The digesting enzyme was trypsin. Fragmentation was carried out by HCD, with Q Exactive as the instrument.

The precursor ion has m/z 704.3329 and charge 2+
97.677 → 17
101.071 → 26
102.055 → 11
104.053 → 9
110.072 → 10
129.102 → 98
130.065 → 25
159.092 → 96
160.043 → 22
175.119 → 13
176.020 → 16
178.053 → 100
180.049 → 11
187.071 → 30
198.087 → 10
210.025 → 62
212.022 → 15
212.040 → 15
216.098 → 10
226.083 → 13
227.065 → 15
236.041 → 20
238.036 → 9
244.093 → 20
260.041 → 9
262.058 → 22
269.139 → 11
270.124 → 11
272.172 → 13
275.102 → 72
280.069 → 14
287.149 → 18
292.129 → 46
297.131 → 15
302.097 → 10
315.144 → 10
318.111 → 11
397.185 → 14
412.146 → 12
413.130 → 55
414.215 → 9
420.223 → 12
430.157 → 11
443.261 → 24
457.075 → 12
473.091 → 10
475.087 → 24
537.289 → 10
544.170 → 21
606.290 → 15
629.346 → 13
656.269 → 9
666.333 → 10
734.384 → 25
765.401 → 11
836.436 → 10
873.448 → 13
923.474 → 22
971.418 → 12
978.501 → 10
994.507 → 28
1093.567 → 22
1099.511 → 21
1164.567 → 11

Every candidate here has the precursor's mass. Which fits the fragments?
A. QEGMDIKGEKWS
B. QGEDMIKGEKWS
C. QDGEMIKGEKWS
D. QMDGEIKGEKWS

Option: C; peptide: QDGEMIKGEKWS. Matches (b and y ions) = 4 for A, 6 for B, 8 for C and 4 for D.

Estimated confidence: 99%
Peak identities: 101.071: a(1) | 102.055: imm E | 104.053: imm M | 159.092: imm W | 216.098: a(2) | 226.083: b(2)-H2O | 227.065: b(2)-NH3 | 244.093: b(2) | 292.129: y(2) | 302.097: int(DGE) | 318.111: int(GEM) | 412.146: b(4)-H2O | 413.130: b(4)-NH3 | 420.223: y(3) | 430.157: b(4) | 443.261: int(KGEK) | 544.170: b(5)-NH3 | 606.290: y(5) | 656.269: b(6)-H2O | 734.384: y(6) | 971.418: b(9)-NH3 | 978.501: y(8) | 1099.511: b(10)-NH3 | 1164.567: y(10)
Likely interfering peptide: QWVASAVEHQPR (2+, m/z 704.36): 175.119: y(1) | 272.172: y(2) | 315.144: b(2) | 414.215: b(3) | 537.289: y(4) | 666.333: y(5) | 765.401: y(6) | 836.436: y(7) | 923.474: y(8) | 994.507: y(9) | 1093.567: y(10)